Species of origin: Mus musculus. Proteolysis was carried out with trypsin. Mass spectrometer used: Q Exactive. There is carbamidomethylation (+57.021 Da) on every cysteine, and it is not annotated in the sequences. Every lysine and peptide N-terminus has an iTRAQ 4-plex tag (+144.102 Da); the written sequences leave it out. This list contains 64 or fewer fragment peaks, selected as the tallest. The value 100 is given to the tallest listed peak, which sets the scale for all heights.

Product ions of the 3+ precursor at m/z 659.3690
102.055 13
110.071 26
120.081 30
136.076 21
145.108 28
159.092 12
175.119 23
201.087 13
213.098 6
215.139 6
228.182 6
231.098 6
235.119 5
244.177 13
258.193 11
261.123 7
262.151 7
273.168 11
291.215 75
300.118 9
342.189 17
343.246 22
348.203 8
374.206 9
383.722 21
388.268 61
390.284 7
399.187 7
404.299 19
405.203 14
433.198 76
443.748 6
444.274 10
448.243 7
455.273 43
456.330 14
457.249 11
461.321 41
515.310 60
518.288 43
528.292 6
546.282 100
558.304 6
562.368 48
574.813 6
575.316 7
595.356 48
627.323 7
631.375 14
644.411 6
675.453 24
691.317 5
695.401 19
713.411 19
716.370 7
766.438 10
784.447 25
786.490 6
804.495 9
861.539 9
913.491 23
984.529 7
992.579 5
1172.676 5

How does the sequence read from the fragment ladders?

With a charge of 3+, the precursor at m/z 659.3690 amounts to 1975.085 Da as a neutral molecule.

y ions in order from the C-terminus, measured from water plus a proton (19.018):
y1 291.215: +272.197 = K(+144.10)
y2 404.299: +113.084 = L/I
y3 461.321: +57.022 = G
y4 562.368: +101.047 = T
y5 675.453: +113.085 = L/I
y6 804.495: +129.042 = E
y8 992.579: +188.084 = a gap that could be S + T
Going from the last y ion to the whole peptide (MH+): 983.51 = a gap, not read here

Here is the b series, read from the N-terminus and starting from a proton (1.007):
b1 258.193: +257.186 = L/I with the terminal +144.10
b2 444.274: +186.081 = W
b3 515.310: +71.036 = A
b5 713.411: +198.101 = a gap that could be P + T
b6 784.447: +71.036 = A
b7 913.491: +129.044 = E
b8 984.529: +71.038 = A

That gives LWA(198.101 Da)AEA(188.084 Da)ELTGLK; these steps do not settle the rest. Any L could be I.

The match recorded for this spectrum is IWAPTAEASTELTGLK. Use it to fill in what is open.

- PT: calculated 198.100, observed 198.101
- ST: calculated 188.080, observed 188.084
Whole peptide: calculated 1975.087 Da, measured 1975.085.

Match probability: 99%
Assigned peaks:
  291.215 y1
  404.299 y2
  461.321 y3
  562.368 y4
  675.453 y5
  804.495 y6
  992.579 y8
  258.193 b1
  444.274 b2
  515.310 b3
  713.411 b5
  784.447 b6
  913.491 b7
  984.529 b8
  786.490 y6-H2O
  695.401 b5-H2O
  766.438 b6-H2O
  399.187 internal PTAE
  102.055 imm. E
  159.092 imm. W
  145.108 cleaved tag